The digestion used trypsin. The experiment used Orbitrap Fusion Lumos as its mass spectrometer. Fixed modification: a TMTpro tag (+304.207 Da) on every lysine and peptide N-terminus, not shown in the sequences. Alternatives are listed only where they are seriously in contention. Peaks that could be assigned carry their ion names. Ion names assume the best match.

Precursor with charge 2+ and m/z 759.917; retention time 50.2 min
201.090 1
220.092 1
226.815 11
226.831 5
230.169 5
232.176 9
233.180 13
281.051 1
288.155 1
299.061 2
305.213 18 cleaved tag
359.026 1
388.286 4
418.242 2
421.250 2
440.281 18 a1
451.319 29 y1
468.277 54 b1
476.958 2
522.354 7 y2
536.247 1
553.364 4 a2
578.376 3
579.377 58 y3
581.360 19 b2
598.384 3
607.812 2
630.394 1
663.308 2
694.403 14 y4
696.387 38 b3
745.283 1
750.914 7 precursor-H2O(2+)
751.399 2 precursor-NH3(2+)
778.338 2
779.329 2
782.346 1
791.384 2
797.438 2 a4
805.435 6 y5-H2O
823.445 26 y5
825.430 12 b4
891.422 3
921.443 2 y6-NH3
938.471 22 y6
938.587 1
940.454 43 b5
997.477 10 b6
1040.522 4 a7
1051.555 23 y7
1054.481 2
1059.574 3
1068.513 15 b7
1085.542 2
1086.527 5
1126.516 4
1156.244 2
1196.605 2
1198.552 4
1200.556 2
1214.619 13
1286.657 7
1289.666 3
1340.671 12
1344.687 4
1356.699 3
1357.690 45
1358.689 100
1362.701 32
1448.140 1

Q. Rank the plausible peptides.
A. YIDEDGAK (prob. 99%)

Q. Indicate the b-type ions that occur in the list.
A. b1, b2, b3, b4, b5, b6 and b7.

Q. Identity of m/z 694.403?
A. Peak m/z 694.403 -> y4: the last 4 residues (DGAK), charge 1+.

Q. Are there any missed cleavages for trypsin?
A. No missed sites.